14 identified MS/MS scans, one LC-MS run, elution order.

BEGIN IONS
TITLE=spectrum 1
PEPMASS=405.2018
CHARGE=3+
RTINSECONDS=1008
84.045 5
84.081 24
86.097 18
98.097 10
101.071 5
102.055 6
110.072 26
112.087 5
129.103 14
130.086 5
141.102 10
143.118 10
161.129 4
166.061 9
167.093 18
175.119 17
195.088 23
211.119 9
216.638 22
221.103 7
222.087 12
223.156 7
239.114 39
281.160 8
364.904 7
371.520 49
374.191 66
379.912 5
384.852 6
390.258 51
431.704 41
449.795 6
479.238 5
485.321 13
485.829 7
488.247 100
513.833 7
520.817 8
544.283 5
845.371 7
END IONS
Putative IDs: {"THIDGEETRR": "99%"}
Marked peaks:
- imm. E-18, 84.045
- imm. L/I, 86.097
- imm. E, 102.055
- imm. H, 110.072
- imm. R-17, 112.087
- y_1, 175.119
- a_2, 211.119
- y_3^2, 216.638
- b_2-18, 221.103
- b_2, 239.114
- y_4^2, 281.160
- y_9^3, 371.520
- y_6^2, 374.191
- y_7^2, 431.704
- y_8-18^2, 479.238
- y_8^2, 488.247
- y_4-17, 544.283
- y_7-17, 845.371

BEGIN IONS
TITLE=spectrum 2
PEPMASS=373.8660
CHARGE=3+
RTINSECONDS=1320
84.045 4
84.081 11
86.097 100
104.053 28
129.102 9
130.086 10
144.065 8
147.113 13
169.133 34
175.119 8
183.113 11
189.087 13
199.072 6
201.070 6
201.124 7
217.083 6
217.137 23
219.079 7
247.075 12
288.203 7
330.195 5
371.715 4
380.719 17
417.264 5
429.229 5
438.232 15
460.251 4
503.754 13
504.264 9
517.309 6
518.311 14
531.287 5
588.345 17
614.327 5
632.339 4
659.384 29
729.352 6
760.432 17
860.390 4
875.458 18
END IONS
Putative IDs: {"IMDTAGRVEK": "99%"}
Marked peaks:
- imm. E-18, 84.045
- imm. K-17, 84.081
- imm. L/I, 86.097
- imm. M, 104.053
- y_1-18, 129.102
- y_1-17, 130.086
- y_1, 147.113
- internal DT-28, 189.087
- internal DT-18, 199.072
- internal DT, 217.083
- a_2, 217.137
- internal MD-28, 219.079
- internal MD, 247.075
- y_6^2, 330.195
- y_7-18^2, 371.715
- y_7^2, 380.719
- y_8-18^2, 429.229
- y_8^2, 438.232
- y_9^2, 503.754
- y_5, 588.345
- y_6, 659.384
- y_7, 760.432
- y_8, 875.458

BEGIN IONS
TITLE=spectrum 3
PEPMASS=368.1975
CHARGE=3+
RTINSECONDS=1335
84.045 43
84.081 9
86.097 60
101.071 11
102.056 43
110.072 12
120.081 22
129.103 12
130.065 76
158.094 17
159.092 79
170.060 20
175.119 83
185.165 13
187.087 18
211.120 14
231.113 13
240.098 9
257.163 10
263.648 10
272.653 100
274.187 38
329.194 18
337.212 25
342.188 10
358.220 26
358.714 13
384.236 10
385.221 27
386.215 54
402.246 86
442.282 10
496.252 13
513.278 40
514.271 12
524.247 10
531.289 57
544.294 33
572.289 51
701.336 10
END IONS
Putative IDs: {"ARGTWEQVR": "99%"}
Marked peaks:
- imm. E-18, 84.045
- imm. Q, 101.071
- imm. E, 102.056
- y_1-17, 158.094
- imm. W, 159.092
- y_1, 175.119
- b_2-17, 211.120
- y_2-17, 257.163
- y_2, 274.187
- a_4, 358.220
- y_3-18, 384.236
- y_3-17, 385.221
- b_4, 386.215
- y_3, 402.246
- y_4-18, 513.278
- y_4, 531.289
- b_5, 572.289
- b_6, 701.336

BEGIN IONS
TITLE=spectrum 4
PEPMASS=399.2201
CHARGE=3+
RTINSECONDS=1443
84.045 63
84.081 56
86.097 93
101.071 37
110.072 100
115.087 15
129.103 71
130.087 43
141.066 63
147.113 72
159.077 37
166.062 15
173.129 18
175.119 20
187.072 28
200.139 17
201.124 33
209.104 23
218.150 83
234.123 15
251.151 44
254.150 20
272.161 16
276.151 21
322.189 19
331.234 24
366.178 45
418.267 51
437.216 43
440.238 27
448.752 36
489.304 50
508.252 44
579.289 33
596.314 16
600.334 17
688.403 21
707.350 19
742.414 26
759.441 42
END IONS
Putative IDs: {"ADLHAAQASLAK": "99%"}
Marked peaks:
- imm. Q-17, 84.045
- imm. K-17, 84.081
- imm. L/I, 86.097
- imm. Q, 101.071
- imm. H, 110.072
- y_1-18, 129.103
- y_1-17, 130.087
- y_1, 147.113
- a_2, 159.077
- b_2, 187.072
- y_2-18, 200.139
- y_2-17, 201.124
- internal HA, 209.104
- y_2, 218.150
- internal LH, 251.151
- a_3, 272.161
- internal LHA, 322.189
- y_3, 331.234
- internal DLH, 366.178
- y_4, 418.267
- b_4, 437.216
- y_9-17^2, 440.238
- y_9^2, 448.752
- y_5, 489.304
- b_5, 508.252
- b_6, 579.289
- y_6-17, 600.334
- y_7, 688.403
- b_7, 707.350
- y_8-17, 742.414
- y_8, 759.441

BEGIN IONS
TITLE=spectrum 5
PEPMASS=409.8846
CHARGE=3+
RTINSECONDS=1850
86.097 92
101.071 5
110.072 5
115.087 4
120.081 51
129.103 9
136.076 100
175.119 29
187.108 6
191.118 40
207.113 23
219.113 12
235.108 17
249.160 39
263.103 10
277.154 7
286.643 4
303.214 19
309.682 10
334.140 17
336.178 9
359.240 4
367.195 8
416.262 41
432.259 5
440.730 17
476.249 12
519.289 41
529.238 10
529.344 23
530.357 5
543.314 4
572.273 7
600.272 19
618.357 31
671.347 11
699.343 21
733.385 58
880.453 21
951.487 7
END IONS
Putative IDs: {"LYAFDVSEKR": "99%"}
Marked peaks:
- imm. L/I, 86.097
- imm. F, 120.081
- imm. Y, 136.076
- y_1, 175.119
- internal VS, 187.108
- internal AF-28, 191.118
- internal YA-28, 207.113
- internal AF, 219.113
- internal YA, 235.108
- a_2, 249.160
- internal FD, 263.103
- b_2, 277.154
- y_2, 303.214
- y_5^2, 309.682
- internal AFD, 334.140
- y_6^2, 367.195
- y_3, 432.259
- y_7^2, 440.730
- y_8^2, 476.249
- y_4, 519.289
- y_5, 618.357
- y_6, 733.385
- y_7, 880.453
- y_8, 951.487

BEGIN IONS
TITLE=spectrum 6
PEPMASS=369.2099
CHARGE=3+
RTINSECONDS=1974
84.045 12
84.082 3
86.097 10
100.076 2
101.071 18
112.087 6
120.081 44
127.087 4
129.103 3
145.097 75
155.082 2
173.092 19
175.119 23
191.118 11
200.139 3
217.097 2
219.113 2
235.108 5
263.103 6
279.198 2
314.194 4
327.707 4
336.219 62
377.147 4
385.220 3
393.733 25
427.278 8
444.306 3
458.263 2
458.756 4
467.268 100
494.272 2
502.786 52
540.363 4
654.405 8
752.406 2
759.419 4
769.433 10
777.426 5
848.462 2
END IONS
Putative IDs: {"TATGYRPALR": "90%"}
Marked peaks:
- imm. L/I, 86.097
- imm. R-17, 112.087
- a_2, 145.097
- b_2-18, 155.082
- b_2, 173.092
- y_1, 175.119
- y_8-18^2, 458.263
- y_8-17^2, 458.756
- y_8^2, 467.268
- y_9-17^2, 494.272
- y_9^2, 502.786

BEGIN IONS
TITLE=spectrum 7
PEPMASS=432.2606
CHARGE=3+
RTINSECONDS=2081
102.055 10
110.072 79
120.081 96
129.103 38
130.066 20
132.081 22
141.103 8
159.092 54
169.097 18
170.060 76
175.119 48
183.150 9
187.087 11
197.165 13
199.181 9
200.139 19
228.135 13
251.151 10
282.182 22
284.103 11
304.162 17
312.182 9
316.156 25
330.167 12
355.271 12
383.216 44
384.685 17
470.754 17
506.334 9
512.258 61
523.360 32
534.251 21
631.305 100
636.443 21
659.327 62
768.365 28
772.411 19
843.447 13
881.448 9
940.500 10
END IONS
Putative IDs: {"KILPALFEAHR": "99%"}
Marked peaks:
- imm. E, 102.055
- imm. H, 110.072
- imm. F, 120.081
- internal PA-28, 141.103
- internal PA, 169.097
- y_1, 175.119
- internal LPA, 282.182
- y_2, 312.182
- y_5^2, 330.167
- b_3, 355.271
- y_3, 383.216
- y_8^2, 470.754
- b_5-17, 506.334
- y_4, 512.258
- b_5, 523.360
- b_6, 636.443
- y_5, 659.327
- y_6, 772.411
- y_7, 843.447
- y_8, 940.500
Probable second peptide in the scan: WNLLHPTEER, charge 3, m/z 432.22; its peaks: y_2 304.162, y_4 534.251, y_5 631.305, y_6 768.365, y_7 881.448

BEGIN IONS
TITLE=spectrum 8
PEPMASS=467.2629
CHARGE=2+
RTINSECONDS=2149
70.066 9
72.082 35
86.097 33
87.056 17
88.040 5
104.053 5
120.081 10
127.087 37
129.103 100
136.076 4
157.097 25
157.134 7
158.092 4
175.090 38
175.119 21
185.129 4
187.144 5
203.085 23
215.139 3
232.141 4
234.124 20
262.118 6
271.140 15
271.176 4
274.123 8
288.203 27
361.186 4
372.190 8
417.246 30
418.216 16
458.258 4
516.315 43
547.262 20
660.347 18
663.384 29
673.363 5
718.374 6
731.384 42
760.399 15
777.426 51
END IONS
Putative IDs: {"GVNFVELR": "99%"}
Marked peaks:
- imm. V, 72.082
- imm. L/I, 86.097
- imm. N, 87.056
- imm. F, 120.081
- a_2, 129.103
- b_2, 157.097
- y_1-17, 158.092
- y_1, 175.119
- internal NF-28, 234.124
- internal NF, 262.118
- b_3, 271.140
- y_2-17, 271.176
- y_2, 288.203
- internal VNF, 361.186
- y_3, 417.246
- precursor-18^2, 458.258
- y_4, 516.315
- y_5, 663.384
- y_6-17, 760.399
- y_6, 777.426

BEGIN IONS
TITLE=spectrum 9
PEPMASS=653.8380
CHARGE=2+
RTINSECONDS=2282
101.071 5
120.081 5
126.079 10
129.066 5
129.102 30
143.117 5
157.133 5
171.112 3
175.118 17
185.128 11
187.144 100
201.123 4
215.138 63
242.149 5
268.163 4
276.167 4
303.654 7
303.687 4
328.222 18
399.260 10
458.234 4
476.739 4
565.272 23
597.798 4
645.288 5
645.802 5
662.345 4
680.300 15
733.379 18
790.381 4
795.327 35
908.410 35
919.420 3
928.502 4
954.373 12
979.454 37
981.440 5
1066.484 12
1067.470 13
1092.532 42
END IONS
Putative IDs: {"TILAIDDSATMR": "99%"}
Marked peaks:
- internal LA-28, 157.133
- y_1, 175.118
- internal LA, 185.128
- a_2, 187.144
- b_2, 215.138
- b_3, 328.222
- b_4, 399.260
- y_5, 565.272
- y_6, 680.300
- y_7, 795.327
- y_8, 908.410
- y_9, 979.454
- y_10, 1092.532

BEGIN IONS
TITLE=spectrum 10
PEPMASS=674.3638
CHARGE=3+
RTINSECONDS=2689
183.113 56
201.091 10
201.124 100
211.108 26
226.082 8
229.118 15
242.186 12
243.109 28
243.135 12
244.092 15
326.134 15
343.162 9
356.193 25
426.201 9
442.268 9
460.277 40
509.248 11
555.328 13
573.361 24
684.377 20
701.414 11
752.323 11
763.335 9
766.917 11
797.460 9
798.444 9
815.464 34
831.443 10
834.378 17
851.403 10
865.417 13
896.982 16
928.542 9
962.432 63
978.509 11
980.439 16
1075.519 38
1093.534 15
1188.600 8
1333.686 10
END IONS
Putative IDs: {"EVDQTAHAQLLNQLKAEL": "90%"}
Marked peaks:
- a_2, 201.124
- b_2-18, 211.108
- b_2, 229.118
- internal LK, 242.186
- internal NQ, 243.109
- y_2-18, 243.135
- internal DQ, 244.092
- b_3-18, 326.134
- internal VDQ, 343.162
- internal LNQ, 356.193
- y_4-18, 442.268
- y_4, 460.277
- y_5, 573.361
- y_6, 701.414
- b_7-18, 763.335
- y_7-18, 797.460
- y_7-17, 798.444
- y_7, 815.464
- b_8-18, 834.378
- y_16^2, 896.982
- y_8, 928.542
- b_9-18, 962.432
- b_9, 980.439
- b_10-18, 1075.519
- b_10, 1093.534
- b_11-18, 1188.600

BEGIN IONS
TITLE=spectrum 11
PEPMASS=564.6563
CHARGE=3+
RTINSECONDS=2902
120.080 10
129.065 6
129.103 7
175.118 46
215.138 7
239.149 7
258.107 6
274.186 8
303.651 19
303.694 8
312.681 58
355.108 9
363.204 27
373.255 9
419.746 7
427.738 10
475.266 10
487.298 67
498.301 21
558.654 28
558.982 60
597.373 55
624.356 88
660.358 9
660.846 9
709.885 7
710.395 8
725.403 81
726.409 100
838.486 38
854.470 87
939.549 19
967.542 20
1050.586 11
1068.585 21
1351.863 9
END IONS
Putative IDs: {"VRELVEQLTHNVVR": "99%"}
Marked peaks:
- b_2-17^2, 120.080
- y_1, 175.118
- internal LT, 215.138
- b_2-17, 239.149
- internal EQ, 258.107
- y_2, 274.186
- y_5^2, 312.681
- y_6^2, 363.204
- y_3, 373.255
- y_7^2, 419.746
- b_7^2, 427.738
- y_8-17^2, 475.266
- y_4, 487.298
- b_4, 498.301
- precursor-18^3, 558.654
- precursor-17^3, 558.982
- b_5, 597.373
- y_5, 624.356
- b_11^2, 660.358
- b_12^2, 709.885
- y_6, 725.403
- b_6, 726.409
- y_7, 838.486
- b_7, 854.470
- b_8, 967.542
- b_9-18, 1050.586

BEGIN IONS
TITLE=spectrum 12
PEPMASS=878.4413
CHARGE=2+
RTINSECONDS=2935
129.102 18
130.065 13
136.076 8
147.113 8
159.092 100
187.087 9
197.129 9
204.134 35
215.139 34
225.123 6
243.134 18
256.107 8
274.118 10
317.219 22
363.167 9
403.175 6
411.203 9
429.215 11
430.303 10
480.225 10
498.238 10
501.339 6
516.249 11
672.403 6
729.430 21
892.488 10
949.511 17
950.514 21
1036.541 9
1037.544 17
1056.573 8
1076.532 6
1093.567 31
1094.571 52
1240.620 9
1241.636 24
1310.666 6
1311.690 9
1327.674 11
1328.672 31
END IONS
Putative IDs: {"EIWSFGSGYGGNALLGK": "99%"}
Marked peaks:
- y_1-18, 129.102
- imm. Y, 136.076
- y_1, 147.113
- imm. W, 159.092
- y_2, 204.134
- a_2, 215.139
- b_2-18, 225.123
- b_2, 243.134
- internal WS-18, 256.107
- internal WS, 274.118
- y_3, 317.219
- b_3-18, 411.203
- b_3, 429.215
- y_4, 430.303
- b_4-18, 498.238
- y_5, 501.339
- b_4, 516.249
- y_7, 672.403
- y_8, 729.430
- y_9, 892.488
- y_10, 949.511
- y_11, 1036.541
- y_12-17, 1076.532
- y_12, 1093.567
- y_13, 1240.620
- y_14, 1327.674

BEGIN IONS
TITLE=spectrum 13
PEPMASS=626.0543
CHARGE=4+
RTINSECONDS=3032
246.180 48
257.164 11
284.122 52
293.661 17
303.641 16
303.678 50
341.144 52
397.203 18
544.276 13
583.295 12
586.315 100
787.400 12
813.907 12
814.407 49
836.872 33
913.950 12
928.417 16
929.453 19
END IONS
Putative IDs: {"MPADLFAEFEGKHVDDLPAGDVK": "90%"}
Marked peaks:
- y_2, 246.180
- internal PAD, 284.122
- y_6^2, 293.661
- internal PAGD, 341.144
- internal PADL, 397.203
- internal PADLF, 544.276
- y_11^2, 583.295
- y_6, 586.315
- y_15^2, 813.907
- y_17^2, 913.950
- y_9, 929.453

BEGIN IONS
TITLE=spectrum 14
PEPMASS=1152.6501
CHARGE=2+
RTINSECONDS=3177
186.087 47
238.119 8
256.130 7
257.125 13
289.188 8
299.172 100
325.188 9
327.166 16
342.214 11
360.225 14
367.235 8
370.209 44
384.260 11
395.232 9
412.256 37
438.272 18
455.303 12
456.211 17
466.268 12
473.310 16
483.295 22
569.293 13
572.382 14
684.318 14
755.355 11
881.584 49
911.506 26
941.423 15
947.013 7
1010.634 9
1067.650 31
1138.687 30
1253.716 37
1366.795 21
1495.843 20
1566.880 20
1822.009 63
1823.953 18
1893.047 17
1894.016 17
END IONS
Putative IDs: {"ANLIAPSAAELDAGEPLVVLAAAK": "99%"}
Marked peaks:
- b_2, 186.087
- internal APS-18, 238.119
- internal APS, 256.130
- y_3, 289.188
- b_3, 299.172
- internal APSA, 327.166
- y_4-18, 342.214
- y_4, 360.225
- a_4, 384.260
- b_4-17, 395.232
- b_4, 412.256
- a_5, 455.303
- internal PSAAE, 456.211
- b_5-17, 466.268
- y_5, 473.310
- b_5, 483.295
- internal PSAAEL, 569.293
- y_6, 572.382
- y_9, 881.584
- y_19^2, 911.506
- y_20^2, 947.013
- y_10, 1010.634
- y_11, 1067.650
- y_12, 1138.687
- y_13, 1253.716
- y_14, 1366.795
- y_15, 1495.843
- y_16, 1566.880
- y_19, 1822.009
- y_20, 1893.047

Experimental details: The sample was sourced from Burkholderia sp. H5.7(2011). Experimental condition: strain: SRS-46; genome: SAMN08567954; material: cells; treatment: untreated (no uranium); dose: 0 µM uranium; time: 1 day; medium: 4 M medium with 0.04% yeast extract. The proteins were cleaved with trypsin. Spectra were acquired on Q Exactive.